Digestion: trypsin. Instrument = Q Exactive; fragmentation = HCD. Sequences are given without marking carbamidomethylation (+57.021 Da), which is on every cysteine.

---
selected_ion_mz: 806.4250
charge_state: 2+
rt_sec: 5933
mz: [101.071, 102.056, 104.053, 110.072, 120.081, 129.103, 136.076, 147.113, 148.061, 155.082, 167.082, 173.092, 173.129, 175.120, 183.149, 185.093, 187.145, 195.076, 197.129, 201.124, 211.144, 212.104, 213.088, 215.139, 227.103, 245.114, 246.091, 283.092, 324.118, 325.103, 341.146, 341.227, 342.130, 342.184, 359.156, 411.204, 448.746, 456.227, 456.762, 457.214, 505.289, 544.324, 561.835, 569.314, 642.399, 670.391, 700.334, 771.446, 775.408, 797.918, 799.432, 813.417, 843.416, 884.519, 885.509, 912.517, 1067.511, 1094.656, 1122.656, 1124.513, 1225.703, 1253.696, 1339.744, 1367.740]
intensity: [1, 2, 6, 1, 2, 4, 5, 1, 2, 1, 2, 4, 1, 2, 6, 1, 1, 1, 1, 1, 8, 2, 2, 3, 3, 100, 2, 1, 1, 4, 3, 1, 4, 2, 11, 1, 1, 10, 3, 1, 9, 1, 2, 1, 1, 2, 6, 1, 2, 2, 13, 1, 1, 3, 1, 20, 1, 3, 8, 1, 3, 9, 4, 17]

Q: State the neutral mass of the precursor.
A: Result 1610.835 Da; calc: (m/z − 1.00728) × 2.

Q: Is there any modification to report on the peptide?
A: No reportable modification.

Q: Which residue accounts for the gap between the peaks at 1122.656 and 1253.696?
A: That is a gap of 131.040, so it matches methionine (M) (residue mass 131.040).

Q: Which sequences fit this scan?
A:
#1 ALRESIELPLMNPE	99%

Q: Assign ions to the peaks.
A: E immonium (102.056); M immonium (104.053); y1 (148.061); internal SI-CO (173.129); internal LP-CO (183.149); internal SI (201.124); internal LP (211.144); internal NP (212.104); y2-H2O (227.103); y2 (245.114); internal MN (246.091); y3-H2O (341.146); b3 (341.227); y3-NH3 (342.130); internal PLM (342.184); y3 (359.156); internal PLMN (456.227); b8^2 (456.762); b9^2 (505.289); b10^2 (561.835); a6 (642.399); b6 (670.391); y6 (700.334); precursor-NH3^2 (797.918); b7 (799.432); y7 (813.417); a8 (884.519); b8 (912.517); a10 (1094.656); b10 (1122.656); a11 (1225.703); b11 (1253.696); a12 (1339.744); b12 (1367.740)

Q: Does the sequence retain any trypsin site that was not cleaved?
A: 1 missed, following R3.

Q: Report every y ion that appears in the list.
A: y1, y2, y3, y6 and y7.

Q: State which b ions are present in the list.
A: b3, b6, b7, b8, b9, b10, b11 and b12.